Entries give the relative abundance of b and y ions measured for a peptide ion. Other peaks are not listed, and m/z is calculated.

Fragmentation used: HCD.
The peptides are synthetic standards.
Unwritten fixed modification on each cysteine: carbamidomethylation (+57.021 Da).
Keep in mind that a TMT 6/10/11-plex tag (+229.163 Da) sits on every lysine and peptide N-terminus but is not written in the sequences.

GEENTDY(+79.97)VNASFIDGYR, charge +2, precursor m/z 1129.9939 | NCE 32
175.119 16 y1
287.192 6 b1
338.182 3 y2
395.204 100 y3
416.234 12 b2
510.231 7 y4
545.277 15 b3
623.315 4 y5
659.320 8 b4
760.367 4 b5
770.383 4 y6
857.415 8 y7
875.394 28 b6
928.452 5 y8
1042.495 5 y9
1118.424 6 b7
1141.564 4 y10
1217.492 6 b8
1331.535 5 b9
1384.593 10 y11
1402.573 3 b10
1489.604 1 b11
1499.620 2 y12
1600.668 2 y13
1714.711 2 y14
1749.757 2 b13
1864.784 6 b14

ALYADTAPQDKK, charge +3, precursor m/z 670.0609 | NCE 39
301.207 100 b1
367.270 92 y2(2+)
376.276 30 y1
414.291 78 b2
424.784 8 y3(2+)
488.813 2 y4(2+)
537.340 79 y5(2+)
572.858 12 y6(2+)
577.355 39 b3
623.382 28 y7(2+)
648.392 22 b4
680.895 6 y8(2+)
716.414 13 y9(2+)
733.534 20 y2
763.419 61 b5
797.946 8 y10(2+)
848.561 7 y3
854.488 4 y11(2+)
864.466 21 b6
935.504 17 b7
976.619 3 y4
1073.672 26 y5
1144.709 3 y6
1160.615 1 b9
1245.757 2 y7
1275.642 6 b10
1360.784 2 y8
1431.821 2 y9

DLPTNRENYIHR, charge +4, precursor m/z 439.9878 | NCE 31
156.593 6 y2(2+)
175.119 42 y1
213.135 3 y3(2+)
312.178 73 y2
345.197 87 b1
425.262 28 y3
433.890 4 y10(3+)
458.281 88 b2
463.766 6 b6(2+)
494.260 5 y7(2+)
528.288 11 b7(2+)
551.281 36 y8(2+)
585.309 100 b8(2+)
588.325 7 y4
601.805 66 y9(2+)
650.331 37 y10(2+)
656.382 3 b4
666.841 30 b9(2+)
702.368 5 y5
723.383 3 b10(2+)
831.411 4 y6

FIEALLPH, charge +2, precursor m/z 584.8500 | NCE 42
156.077 95 y1
253.130 55 y2
377.239 33 b1
490.323 19 b2
619.365 76 b3
690.402 100 b4
803.486 33 b5
916.570 3 b6

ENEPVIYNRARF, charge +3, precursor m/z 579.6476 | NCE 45
322.187 3 y2
332.188 1 y5(2+)
359.213 19 b1
393.224 5 y3
413.720 2 y6(2+)
470.262 1 y7(2+)
473.256 50 b2
568.322 7 y9(2+)
602.298 100 b3
672.859 2 b9(2+)
689.865 2 y11(2+)
699.351 15 b4
708.378 2 b10(2+)
798.419 15 b5
826.432 2 y6
911.504 2 b6
939.516 2 y7
1135.637 2 y9